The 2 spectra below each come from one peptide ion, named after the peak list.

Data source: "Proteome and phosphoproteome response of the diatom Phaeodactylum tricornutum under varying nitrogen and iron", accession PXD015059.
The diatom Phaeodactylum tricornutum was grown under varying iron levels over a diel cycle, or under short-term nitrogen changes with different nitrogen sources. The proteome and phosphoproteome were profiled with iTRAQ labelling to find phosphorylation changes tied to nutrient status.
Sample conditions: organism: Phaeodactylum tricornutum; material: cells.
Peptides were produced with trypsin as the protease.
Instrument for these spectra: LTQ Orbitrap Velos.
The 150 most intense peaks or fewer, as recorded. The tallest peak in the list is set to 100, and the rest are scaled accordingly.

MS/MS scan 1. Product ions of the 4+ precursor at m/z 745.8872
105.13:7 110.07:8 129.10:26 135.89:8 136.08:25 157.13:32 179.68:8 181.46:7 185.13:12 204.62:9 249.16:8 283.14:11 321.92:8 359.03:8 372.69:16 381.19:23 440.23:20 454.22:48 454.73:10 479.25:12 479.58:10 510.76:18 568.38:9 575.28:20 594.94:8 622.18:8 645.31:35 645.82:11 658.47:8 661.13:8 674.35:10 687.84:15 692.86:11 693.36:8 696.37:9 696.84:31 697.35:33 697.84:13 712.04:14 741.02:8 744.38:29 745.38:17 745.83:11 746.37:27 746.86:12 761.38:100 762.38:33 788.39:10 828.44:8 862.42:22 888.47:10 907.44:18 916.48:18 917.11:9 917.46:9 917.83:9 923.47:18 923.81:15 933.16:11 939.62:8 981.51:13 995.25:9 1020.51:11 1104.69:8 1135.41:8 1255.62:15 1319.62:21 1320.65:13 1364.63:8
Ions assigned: 479.25 y5, 761.38 y8, 381.19 y8^2+, 862.42 y9, 1319.62 y13, 916.48 y18^2+, 185.13 b2, 645.31 b6, 372.69 b7^2+, 907.44 b8, 454.22 b8^2+, 510.76 b9^2+, 575.28 b10^2+, 129.10 y1-H2O, 1255.62 y13-CH4SO, 828.44 y16-H2O^2+, 157.13 a2, 283.14 PGQ internal, 110.07 H immonium, 136.08 Y immonium, 454.73 b8^2+ isotope, 762.38 y8 isotope
Best candidate: ALADHHVYLEGTLLKPNM(+15.99)VTPGQSSASK, probable
Error: +2.4 ppm
Explained intensity: 49%
Residues the ladder does not order: A1-L2, A3-H6, G11-K15, P16-V19, P21-Q23, S24-K28

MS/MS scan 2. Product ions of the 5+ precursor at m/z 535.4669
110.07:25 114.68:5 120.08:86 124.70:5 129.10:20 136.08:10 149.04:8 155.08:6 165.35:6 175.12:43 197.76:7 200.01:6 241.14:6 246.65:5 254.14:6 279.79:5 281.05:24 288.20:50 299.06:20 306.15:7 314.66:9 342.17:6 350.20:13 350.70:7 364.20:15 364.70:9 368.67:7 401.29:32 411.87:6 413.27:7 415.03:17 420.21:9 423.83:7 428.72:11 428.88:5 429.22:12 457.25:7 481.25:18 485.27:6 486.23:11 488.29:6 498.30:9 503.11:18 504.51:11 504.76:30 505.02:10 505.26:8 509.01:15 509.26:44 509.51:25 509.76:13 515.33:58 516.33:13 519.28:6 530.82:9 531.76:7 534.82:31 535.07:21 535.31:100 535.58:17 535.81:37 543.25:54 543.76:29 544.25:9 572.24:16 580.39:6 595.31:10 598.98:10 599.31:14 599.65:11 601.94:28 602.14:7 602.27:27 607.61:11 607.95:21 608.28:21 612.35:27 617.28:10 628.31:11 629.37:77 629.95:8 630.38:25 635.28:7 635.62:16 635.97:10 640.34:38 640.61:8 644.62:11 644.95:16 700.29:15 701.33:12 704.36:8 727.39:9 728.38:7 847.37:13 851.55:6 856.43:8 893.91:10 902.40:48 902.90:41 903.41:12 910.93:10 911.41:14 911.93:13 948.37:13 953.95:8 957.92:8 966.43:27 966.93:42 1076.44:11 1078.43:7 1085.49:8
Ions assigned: 175.12 y1, 288.20 y2, 401.29 y3, 515.33 y4, 629.37 y5, 481.25 b4, 628.31 b5, 314.66 b5^2+, 727.39 b6, 364.20 b6^2+, 856.43 b7, 428.72 b7^2+, 1085.49 b10, 543.25 b10^2+, 902.40 b16^2+, 601.94 b16^3+, 966.43 b17^2+, 644.62 b17^3+, 498.30 y4-NH3, 612.35 y5-NH3, 306.15 b5-NH3^2+, 420.21 b7-NH3^2+, 957.92 b17-NH3^2+, 342.17 INN internal, 110.07 H immonium, 120.08 F immonium, 364.70 b6^2+ isotope, 516.33 y4 isotope, 543.76 b10^2+ isotope, 544.25 b10^2+ 2nd isotope, 602.27 b16^3+ isotope, 630.38 y5 isotope, 902.90 b16^2+ isotope, 903.41 b16^2+ 2nd isotope, 966.93 b17^2+ isotope
Best candidate: KTNHFVEGGDFGNREDQINNLLR, secure
Error: -2.8 ppm
Explained intensity: 47%
Residues the ladder does not order: K1-H4, G8-D10, F11-D16